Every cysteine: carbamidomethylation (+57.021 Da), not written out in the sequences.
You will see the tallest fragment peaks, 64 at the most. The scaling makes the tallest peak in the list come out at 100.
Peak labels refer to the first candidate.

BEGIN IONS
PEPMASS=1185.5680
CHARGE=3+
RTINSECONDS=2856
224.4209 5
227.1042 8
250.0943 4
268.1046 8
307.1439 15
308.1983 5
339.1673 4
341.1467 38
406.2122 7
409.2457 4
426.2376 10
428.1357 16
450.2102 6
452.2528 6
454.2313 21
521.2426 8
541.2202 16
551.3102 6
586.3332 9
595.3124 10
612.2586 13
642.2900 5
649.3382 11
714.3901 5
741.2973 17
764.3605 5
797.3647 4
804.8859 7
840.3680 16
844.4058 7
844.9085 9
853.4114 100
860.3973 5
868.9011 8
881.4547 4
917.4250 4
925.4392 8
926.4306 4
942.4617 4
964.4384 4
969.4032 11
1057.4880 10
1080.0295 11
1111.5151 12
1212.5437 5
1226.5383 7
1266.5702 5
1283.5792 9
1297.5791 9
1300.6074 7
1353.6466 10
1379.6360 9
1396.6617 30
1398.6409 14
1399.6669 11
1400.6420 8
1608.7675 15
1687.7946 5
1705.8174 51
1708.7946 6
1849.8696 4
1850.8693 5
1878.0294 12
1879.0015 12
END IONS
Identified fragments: y2 307.1439, y3 406.2122, y4 521.2426, y5 649.3382, y6 764.3605, y8 964.4384, y9 1111.5151, y10 1226.5383, y11 1297.5791, y12 1398.6409, y14 1608.7675, y14^2 804.8859, y15 1705.8174, y15^2 853.4114, y19^2 1080.0295, b2 268.1046, b3 428.1357, b4 541.2202, b5 612.2586, b6 741.2973, b7 840.3680, b8 969.4032, b10 1212.5437, b11 1283.5792, b11^2 642.2900, b12 1396.6617, b15^2 868.9011, b16 1849.8696, b16^2 925.4392, y15-H2O 1687.7946, y15-H2O^2 844.4058, y15-NH3^2 844.9085, b2-H2O 250.0943, b12-NH3 1379.6360, b15-NH3^2 860.3973, internal PE 227.1042, internal LPP 308.1983, internal PEN 341.1467, internal PPLT 409.2457, internal IPEN 454.2313, internal PPLTAD 595.3124, b16 13C 1850.8693
Best candidate: [+43.0058]-SHCIAEVEKDAIPENLPPLTADFAEDKDVCK
Probability: 0.90
Close rivals: none close
Modified residues: carbamylation on the N-terminus
Molecular formula: C152H240N40O54S2
Cleavages seen: 23 of 30
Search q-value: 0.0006
Measured neutral mass: 3553.682 Da
Order not shown by the fragments: S1-H2, K9-D10, P13-N15, P18-L19, A24-E25, C30-K31

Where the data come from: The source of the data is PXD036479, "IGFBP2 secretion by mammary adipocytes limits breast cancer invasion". The sample is from Homo sapiens. Recorded for this sample: material: conditioned medium; extract: GFP-trap immunoprecipitation after DTBP cross-linking. Protein cleavage by trypsin. Instrument: Q Exactive HF (fragmentation by HCD).